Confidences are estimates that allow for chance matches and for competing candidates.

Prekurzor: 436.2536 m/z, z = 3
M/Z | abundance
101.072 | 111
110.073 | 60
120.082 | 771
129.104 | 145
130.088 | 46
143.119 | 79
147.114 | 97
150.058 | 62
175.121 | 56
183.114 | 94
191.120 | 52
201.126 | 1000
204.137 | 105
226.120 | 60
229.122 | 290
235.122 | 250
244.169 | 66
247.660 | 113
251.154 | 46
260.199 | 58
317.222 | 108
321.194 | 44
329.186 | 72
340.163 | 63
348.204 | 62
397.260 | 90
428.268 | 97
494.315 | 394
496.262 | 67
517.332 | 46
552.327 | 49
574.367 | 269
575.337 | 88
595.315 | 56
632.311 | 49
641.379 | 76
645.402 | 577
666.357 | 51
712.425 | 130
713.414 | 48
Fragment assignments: 101.072 is Q immonium; 110.073 is H immonium; 120.082 is F immonium; 129.104 is y1-H2O+; 130.088 is y1-NH3+; 147.114 is y1+; 247.660 is y4++; 260.199 is y2+; 321.194 is y5++; 340.163 is b3+; 348.204 is y6-NH3++; 397.260 is y3+; 494.315 is y4+; 496.262 is b5+; 595.315 is b6+; 641.379 is y5+; 666.357 is b7+; 712.425 is y6+
Candidate: NPQVGVAFPHIK
Estimated confidence: 0.99
Other contenders: n/a
Modifications: none; Bonds covered: 8 of 11; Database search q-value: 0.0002; Specificity: one end was not made by the enzyme; Order not shown by the fragments: N1-Q3, V4-G5

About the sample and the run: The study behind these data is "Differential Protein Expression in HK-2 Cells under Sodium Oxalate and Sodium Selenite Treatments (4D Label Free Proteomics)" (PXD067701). The biological material was derived from Homo sapiens. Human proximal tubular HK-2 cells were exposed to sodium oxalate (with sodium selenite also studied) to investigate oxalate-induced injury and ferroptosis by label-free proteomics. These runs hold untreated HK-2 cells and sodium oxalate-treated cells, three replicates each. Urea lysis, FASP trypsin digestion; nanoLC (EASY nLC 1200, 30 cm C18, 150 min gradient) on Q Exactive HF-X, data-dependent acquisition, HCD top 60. Sample conditions: strain: HK-2; material: cells; treatment: sodium oxalate. The proteins underwent trypsin digestion. Fragmentation technique: HCD.